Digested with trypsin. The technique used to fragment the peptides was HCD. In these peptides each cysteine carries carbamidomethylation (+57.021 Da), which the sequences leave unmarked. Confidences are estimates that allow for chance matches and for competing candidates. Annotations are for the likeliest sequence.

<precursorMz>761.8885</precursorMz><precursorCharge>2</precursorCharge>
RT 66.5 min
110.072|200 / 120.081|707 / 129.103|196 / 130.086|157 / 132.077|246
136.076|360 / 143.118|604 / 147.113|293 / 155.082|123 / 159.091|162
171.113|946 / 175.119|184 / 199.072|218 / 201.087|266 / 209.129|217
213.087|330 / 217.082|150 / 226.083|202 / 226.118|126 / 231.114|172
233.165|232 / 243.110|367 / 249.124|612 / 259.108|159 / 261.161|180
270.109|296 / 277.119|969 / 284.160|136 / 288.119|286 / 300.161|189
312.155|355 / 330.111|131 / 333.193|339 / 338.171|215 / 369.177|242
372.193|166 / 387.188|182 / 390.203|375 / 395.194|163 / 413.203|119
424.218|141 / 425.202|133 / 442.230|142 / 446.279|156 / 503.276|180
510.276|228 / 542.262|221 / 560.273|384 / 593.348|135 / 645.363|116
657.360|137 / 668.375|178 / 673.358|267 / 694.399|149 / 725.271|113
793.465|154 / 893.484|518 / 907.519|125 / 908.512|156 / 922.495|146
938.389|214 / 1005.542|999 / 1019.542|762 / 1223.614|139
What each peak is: 120.081 -> immonium F | 129.103 -> y1-H2O | 130.086 -> y1-NH3 | 143.118 -> a2 | 147.113 -> y1 | 159.091 -> immonium W | 171.113 -> b2 | 270.109 -> internal AES-H2O | 288.119 -> internal AES | 300.161 -> b3 | 312.155 -> internal PDV | 333.193 -> y2 | 369.177 -> b4-H2O | 387.188 -> b4 | 413.203 -> internal PDVT | 446.279 -> y3 | 503.276 -> y8++ | 560.273 -> internal PDVTF | 593.348 -> y4 | 673.358 -> internal PDVTFI | 694.399 -> y5 | 793.465 -> y6 | 1005.542 -> y8 | 1223.614 -> y10
Call: VAESMPDVTFIWK (0.99)
Modified residues: none; Matched intensity: 44%; Backbone bonds with an ion: 10 of 12; Observed mass: 1521.762 Da